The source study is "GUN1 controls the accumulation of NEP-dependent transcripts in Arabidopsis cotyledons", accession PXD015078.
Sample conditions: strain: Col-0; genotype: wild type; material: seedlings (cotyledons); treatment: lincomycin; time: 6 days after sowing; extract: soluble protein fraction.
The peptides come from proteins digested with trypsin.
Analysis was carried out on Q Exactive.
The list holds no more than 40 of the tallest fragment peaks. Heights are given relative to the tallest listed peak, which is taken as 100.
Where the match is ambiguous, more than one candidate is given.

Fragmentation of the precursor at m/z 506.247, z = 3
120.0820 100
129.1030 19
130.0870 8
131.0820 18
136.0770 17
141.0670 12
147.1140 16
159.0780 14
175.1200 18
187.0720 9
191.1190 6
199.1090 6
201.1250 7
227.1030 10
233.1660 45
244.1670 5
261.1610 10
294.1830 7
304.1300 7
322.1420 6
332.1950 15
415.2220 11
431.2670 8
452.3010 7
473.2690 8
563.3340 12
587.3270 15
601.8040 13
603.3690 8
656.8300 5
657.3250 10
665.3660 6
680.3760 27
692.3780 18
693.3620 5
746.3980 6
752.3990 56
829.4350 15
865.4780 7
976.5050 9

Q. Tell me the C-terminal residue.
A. The residue is arginine (R).

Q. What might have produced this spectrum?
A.
1) ADQPEFHELQFR | high

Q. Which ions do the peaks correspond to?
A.
- 120.0820: imm F
- 159.0780: a2+
- 175.1200: y1+
- 187.0720: b2+
- 415.2220: y6++
- 563.3340: y4+
- 601.8040: y9++
- 656.8300: y10-H2O++
- 657.3250: y10-NH3++
- 692.3780: y5+
- 829.4350: y6+
- 976.5050: y7+

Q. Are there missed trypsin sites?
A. The peptide contains none.